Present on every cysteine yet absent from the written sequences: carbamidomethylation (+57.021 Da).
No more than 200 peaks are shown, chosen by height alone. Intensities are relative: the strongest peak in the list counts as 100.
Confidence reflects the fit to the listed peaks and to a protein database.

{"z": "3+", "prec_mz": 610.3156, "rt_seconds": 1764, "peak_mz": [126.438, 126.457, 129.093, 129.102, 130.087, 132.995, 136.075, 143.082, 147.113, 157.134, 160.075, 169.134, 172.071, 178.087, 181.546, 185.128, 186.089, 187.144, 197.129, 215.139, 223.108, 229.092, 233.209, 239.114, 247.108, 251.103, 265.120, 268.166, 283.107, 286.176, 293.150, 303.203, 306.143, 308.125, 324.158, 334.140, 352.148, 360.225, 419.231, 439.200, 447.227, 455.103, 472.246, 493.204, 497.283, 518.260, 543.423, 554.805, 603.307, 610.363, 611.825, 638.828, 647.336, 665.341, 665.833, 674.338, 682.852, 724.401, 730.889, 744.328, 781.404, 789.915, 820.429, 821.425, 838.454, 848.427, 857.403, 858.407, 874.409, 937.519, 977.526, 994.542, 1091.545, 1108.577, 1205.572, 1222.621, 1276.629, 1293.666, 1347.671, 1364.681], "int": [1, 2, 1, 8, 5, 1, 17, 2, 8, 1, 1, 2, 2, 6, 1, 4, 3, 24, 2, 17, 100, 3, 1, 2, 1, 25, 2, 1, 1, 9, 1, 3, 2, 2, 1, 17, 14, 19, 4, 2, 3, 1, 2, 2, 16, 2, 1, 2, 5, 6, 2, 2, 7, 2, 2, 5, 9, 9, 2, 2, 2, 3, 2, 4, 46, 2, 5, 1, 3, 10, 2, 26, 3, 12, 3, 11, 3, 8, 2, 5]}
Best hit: SYTLAANNGVNNLHGGVK, probability 99%
PTMs: none
Theoretical neutral mass: 1827.9228 Da
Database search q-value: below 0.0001
Protein match: Aldose 1-epimerase (SMACR_06055, A0A8S8ZMC0)
Precursor neutral mass: 1827.925 Da
Order not fixed by the main ion series: S1-Y2, N12-L13, G16-V17
Identified fragments:
- a2, 223.11
- y8, 838.45
- y10, 994.54
- b2, 251.10
- TL-28 internal, 187.14
- y4, 360.23
- b3-18, 334.14
- TL internal, 215.14
- Imm-Y, 136.08
- y5, 497.28
- b3, 352.15
- y11, 1108.58
- y12, 1222.62
- y9, 937.52
- y14^2+, 682.85
- y3-17, 286.18
- y7, 724.40
- y13, 1293.67
- y1-18, 129.10
- y1, 147.11
- y13^2+, 647.34
- y1-17, 130.09
- y12-17^2+, 603.31
- y14-17^2+, 674.34
- y14, 1364.68
- y8-17, 821.43
- LA internal, 185.13
- y13-17, 1276.63
- y3, 303.20
- b4-18, 447.23
- y11-17, 1091.55
- NN internal, 229.09
- y16^2+, 789.92
- AN internal, 186.09
- b9-18, 874.41
- y14-17, 1347.67
- b5-18, 518.26
- y10-17, 977.53
- TL-18 internal, 197.13
- y16-17^2+, 781.40
- AA internal, 143.08
- y11^2+, 554.81
- y15-17^2+, 730.89
- NG internal, 172.07
- y13-17^2+, 638.83
- YT internal, 265.12
- LA-28 internal, 157.13
- a3, 324.16
- YT-18 internal, 247.11

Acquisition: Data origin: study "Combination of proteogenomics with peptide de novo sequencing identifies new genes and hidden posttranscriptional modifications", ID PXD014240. The sample was taken from Sordaria macrospora. Sample details: strain: R19027 (wild type); genotype: wild type; genome: PRJNA391581; material: mycelium; time: 7 days; medium: BMM liquid medium; method: trypsin digestion, pH 8. Protease for the digest: trypsin.